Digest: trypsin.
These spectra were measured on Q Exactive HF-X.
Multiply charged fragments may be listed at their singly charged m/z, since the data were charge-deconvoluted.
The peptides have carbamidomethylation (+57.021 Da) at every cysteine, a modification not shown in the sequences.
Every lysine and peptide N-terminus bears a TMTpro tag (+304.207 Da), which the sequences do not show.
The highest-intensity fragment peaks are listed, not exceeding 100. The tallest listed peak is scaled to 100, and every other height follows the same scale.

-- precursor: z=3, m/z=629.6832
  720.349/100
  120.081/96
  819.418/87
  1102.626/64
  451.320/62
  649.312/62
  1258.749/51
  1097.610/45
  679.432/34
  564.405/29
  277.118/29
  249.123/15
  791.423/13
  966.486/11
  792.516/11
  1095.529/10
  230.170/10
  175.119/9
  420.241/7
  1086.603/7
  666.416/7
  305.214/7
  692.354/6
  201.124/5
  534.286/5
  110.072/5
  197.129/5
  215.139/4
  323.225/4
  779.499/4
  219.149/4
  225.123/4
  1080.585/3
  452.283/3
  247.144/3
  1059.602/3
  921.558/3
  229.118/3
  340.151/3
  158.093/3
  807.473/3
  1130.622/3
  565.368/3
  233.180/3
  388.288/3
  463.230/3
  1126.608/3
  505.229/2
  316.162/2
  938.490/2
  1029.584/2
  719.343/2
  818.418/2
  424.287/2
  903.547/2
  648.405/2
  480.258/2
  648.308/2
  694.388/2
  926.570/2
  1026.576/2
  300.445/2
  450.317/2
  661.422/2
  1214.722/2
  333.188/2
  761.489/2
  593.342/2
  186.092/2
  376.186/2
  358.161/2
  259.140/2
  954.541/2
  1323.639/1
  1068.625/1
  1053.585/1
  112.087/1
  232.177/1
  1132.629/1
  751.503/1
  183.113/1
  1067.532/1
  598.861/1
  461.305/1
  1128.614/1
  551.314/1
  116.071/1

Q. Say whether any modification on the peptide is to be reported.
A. Negative.

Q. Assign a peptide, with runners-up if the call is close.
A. DNDAVFEIDIK (prob. 0.99)

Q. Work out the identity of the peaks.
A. 451.320 -> y1, 564.405 -> y2, 679.432 -> y3, 792.516 -> y4, 921.558 -> y5, 1068.625 -> y6, 420.241 -> b1, 534.286 -> b2, 649.312 -> b3, 720.349 -> b4, 819.418 -> b5, 966.486 -> b6, 1095.529 -> b7, 1323.639 -> b9, 661.422 -> y3-H2O, 903.547 -> y5-H2O, 692.354 -> a4, 791.423 -> a5, 938.490 -> a6, 1067.532 -> a7, 201.124 -> int ID-CO, 219.149 -> int VF-CO, 229.118 -> int ID, 247.144 -> int VF, 249.123 -> int FE-CO, 277.118 -> int FE, 340.151 -> int EID-H2O, 358.161 -> int EID, 376.186 -> int VFE, 505.229 -> int FEID, 120.081 -> Imm-F, 305.214 -> tag ion

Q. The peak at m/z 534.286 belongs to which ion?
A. The peak at m/z 534.286 is b2: the first 2 residues (DN), charge 1+.

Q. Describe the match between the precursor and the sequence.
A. Expected m/z 629.6834; deviation -0.2 ppm.